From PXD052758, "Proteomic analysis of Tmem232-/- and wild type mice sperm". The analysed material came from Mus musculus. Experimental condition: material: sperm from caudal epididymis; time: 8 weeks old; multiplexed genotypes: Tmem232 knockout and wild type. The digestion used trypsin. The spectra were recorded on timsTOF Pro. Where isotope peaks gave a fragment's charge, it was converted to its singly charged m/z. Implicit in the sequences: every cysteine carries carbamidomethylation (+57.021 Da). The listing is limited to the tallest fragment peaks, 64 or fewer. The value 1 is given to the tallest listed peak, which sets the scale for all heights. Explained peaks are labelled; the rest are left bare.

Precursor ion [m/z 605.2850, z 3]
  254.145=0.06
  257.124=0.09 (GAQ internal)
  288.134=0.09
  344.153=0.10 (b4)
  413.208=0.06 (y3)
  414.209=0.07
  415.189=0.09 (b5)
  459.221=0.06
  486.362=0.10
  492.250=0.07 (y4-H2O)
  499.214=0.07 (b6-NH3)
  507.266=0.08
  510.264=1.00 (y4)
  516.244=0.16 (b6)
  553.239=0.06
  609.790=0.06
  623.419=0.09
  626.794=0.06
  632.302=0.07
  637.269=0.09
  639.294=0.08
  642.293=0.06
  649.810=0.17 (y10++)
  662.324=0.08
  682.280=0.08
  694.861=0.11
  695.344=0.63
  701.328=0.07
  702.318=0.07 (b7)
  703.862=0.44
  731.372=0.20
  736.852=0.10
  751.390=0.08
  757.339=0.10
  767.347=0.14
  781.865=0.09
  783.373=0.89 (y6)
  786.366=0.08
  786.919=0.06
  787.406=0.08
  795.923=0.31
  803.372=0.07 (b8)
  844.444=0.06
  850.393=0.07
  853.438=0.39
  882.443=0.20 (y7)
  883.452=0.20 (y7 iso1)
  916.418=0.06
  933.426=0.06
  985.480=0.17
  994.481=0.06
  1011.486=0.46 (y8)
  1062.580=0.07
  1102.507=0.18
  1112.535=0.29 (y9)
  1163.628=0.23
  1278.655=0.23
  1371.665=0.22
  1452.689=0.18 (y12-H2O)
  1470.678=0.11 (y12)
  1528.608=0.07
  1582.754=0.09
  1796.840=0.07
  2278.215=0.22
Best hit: SGAQATWTEVSWPHEK (0.99)
Mods: none
Precursor error: -5.5 ppm
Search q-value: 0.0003
From protein: Hemopexin (Hpx, Q91X72)
Location: 385-400
Order not fixed by the main ion series: S1-Q4, S11-W12, H14-K16